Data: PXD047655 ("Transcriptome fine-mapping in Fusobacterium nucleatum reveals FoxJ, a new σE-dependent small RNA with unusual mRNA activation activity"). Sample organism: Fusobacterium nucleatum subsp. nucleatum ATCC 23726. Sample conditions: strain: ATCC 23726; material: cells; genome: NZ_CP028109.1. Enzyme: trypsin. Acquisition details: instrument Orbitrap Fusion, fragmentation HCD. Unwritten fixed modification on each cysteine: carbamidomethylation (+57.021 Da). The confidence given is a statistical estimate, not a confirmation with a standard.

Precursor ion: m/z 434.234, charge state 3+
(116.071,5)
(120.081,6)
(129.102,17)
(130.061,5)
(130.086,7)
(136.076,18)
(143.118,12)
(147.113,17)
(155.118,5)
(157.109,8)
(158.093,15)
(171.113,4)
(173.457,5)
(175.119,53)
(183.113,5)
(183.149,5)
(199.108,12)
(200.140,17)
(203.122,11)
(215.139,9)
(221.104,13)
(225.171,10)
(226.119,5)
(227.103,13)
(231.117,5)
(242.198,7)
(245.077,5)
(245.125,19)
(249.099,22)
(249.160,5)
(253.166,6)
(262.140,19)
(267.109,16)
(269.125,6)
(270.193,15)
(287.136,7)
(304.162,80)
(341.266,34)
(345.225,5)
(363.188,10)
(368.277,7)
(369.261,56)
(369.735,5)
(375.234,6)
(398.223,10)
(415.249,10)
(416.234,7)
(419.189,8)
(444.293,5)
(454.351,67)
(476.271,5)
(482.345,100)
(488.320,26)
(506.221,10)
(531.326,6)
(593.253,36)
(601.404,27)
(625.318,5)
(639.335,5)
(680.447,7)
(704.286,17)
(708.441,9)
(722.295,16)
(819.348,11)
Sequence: RIVLPESSDER, almost certain, 99%
Modifications: none
Theoretical neutral mass: 1299.6783 Da
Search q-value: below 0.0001
Protein: Phosphate acetyltransferase (pta, D5RD20)
Position in protein: 17-27
Organism: Fusobacterium nucleatum
Precursor neutral mass: 1299.680 Da
Residues the ladder does not order: R1-I2
Peak identities: 175.119 y1; 304.162 y2; 419.189 y3; 506.221 y4; 593.253 y5; 722.295 y6; 819.348 y7; 270.193 b2; 369.261 b3; 482.345 b4; 708.441 b6; 157.109 y1-H2O; 158.093 y1-NH3; 287.136 y2-NH3; 704.286 y6-H2O; 253.166 b2-NH3; 242.198 a2; 341.266 a3; 454.351 a4; 680.447 a6; 199.108 internal PE-CO; 227.103 internal PE; 245.077 internal DE